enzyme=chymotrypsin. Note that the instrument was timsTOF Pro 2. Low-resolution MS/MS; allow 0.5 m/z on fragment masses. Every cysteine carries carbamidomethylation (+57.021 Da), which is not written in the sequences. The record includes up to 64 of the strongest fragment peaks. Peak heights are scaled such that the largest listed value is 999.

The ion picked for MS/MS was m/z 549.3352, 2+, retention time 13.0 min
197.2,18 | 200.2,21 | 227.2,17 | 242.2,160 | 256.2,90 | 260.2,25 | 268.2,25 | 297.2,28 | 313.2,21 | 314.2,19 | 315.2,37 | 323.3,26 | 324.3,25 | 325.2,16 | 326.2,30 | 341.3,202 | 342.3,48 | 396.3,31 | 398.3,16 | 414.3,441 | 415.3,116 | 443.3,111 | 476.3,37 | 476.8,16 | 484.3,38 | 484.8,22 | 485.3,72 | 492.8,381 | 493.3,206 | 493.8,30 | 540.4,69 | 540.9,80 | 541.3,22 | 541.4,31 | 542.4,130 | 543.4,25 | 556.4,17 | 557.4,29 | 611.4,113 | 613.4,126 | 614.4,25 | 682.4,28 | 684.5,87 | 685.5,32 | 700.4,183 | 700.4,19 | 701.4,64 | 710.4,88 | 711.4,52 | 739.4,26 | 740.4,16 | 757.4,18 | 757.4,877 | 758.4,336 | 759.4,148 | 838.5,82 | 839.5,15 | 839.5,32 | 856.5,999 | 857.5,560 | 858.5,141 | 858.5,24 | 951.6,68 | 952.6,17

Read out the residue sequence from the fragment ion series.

The 2+ precursor at m/z 549.3352 corresponds to a neutral mass of 1096.656 Da.

From the C-terminus, the y series, with water plus one proton (19.018) as its origin:
y2 260.2: +241.2 = maybe K/Q + L/I; order not shown
y4 414.3: +154.1 = maybe G + P; order not shown
y5 542.4: +128.1 = K/Q
y6 613.4: +71.0 = A
y7 700.4: +87.0 = S
y8 757.4: +57.0 = G
y9 856.5: +99.1 = V
Gap between the last y ion and the whole peptide (MH+): 241.2 = maybe K/Q + L/I; order not shown

We read the b series from the N-terminus, starting from a proton (1.007):
b2 242.2: +241.2 = maybe K/Q + L/I; order not shown
b3 341.3: +99.1 = V
b4 398.3: +57.0 = G
b5 485.3: +87.0 = S
b6 556.4: +71.1 = A
b7 684.5: +128.1 = K/Q
b9 838.5: +154.0 = maybe G + P; order not shown
b10 951.6: +113.1 = L/I
Gap from the last b ion to MH+ - H2O: 128.1 = K/Q

Together the steps give {241.2}VGSA(K/Q){154.0}L(K/Q), with each open stretch written as its mass. I and L are not distinguished.

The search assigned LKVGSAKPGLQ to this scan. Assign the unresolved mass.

Gap 241.2 -> LK (241.179)
Gap 154.0 -> PG (154.074)
Peptide mass: 1096.660 Da (calculated).

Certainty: 0.99
What each peak is:
b2 242.2
y2 260.2
a3 313.2
b3-H2O 323.3
b3 341.3
y4-H2O 396.3
b4 398.3
y4 414.3
y4 isotope 415.3
b5 485.3
y10²⁺ 492.8
parent-H2O²⁺ 540.4
y5 542.4
y5 isotope 543.4
b6 556.4
y6 613.4
y6 isotope 614.4
y7-H2O 682.4
b7 684.5
b7 isotope 685.5
y7 700.4
y8-H2O 739.4
y8 757.4
y8 isotope 758.4
b9 838.5
y9 856.5
y9 isotope 857.5
b10 951.6
b10 isotope 952.6